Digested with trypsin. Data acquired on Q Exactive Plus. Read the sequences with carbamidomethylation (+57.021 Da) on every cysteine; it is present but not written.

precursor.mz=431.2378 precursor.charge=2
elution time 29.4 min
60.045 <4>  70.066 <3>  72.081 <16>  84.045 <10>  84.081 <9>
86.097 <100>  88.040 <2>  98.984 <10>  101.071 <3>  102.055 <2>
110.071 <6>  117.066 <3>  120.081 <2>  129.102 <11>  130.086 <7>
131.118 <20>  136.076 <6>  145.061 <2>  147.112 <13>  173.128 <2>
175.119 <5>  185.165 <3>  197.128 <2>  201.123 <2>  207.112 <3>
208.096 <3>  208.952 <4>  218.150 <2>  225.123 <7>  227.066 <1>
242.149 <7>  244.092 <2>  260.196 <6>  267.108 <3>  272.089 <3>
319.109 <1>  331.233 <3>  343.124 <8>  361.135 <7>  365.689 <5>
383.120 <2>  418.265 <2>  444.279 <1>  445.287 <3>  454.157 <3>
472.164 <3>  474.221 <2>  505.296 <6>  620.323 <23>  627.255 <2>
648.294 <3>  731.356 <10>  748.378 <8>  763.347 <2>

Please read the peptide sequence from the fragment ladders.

The precursor appears at m/z 431.2378 with charge 2+; its neutral mass is 860.461 Da.

y ions, from the C-terminus, starting at water plus a proton (19.018):
y1 147.112: +128.094 = K
y2 260.196: +113.084 = L/I
y3 331.233: +71.037 = A
y4 418.265: +87.032 = S
y5 505.296: +87.031 = S
y6 620.323: +115.027 = D
y7 748.378: +128.055 = Q
Gap between the last y ion and the whole peptide (MH+): 113.09 = L/I

Assigned peptide LQDSSAIK, theoretical mass 860.460 Da. Telling L from I takes more than these masses.

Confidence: confident, 99%
Peak identities: immonium S 60.05, immonium Q-NH3 84.05, immonium K-NH3 84.08, immonium L/I 86.10, immonium D 88.04, immonium Q 101.07, y1-H2O 129.10, y1-NH3 130.09, y1 147.11, y4-NH3++ 201.12, b2-NH3 225.12, b2 242.15, int QD 244.09, y2 260.20, y3 331.23, int DSSA 361.14, y7-H2O++ 365.69, y4 418.27, y5 505.30, y6 620.32, y7-NH3 731.36, y7 748.38